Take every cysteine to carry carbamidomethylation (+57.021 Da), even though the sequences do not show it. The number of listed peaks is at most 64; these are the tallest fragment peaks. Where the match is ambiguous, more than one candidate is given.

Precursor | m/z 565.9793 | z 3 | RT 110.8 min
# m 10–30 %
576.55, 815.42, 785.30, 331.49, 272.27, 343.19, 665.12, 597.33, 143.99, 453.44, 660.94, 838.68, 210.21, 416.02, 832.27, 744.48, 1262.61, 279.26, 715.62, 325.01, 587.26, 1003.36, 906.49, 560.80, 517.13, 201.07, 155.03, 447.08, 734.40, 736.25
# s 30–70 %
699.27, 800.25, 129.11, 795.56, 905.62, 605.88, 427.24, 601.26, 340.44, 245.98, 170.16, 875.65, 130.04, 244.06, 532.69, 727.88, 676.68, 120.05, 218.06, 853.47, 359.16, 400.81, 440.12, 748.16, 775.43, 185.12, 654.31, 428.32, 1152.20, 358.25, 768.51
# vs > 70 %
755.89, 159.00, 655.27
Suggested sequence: WLSTGLWHNLELVK, secure
PTMs: none
Chemical formula: C81H122N20O20
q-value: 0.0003
Fragment annotation: 245.98 -> y2, 359.16 -> y3, 601.26 -> y5, 358.25 -> y6^2+, 427.24 -> y7^2+, 576.55 -> y9^2+, 655.27 -> y11^2+, 699.27 -> y12^2+, 755.89 -> y13^2+, 775.43 -> b13^2+, 517.13 -> a5, 159.00 -> immonium W

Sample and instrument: Sampled organism(s): Homo sapiens. The sample was digested using trypsin. Acquisition details: instrument Orbitrap Eclipse, fragmentation HCD. Fragments were measured at unit resolution, so match them within 0.5 m/z.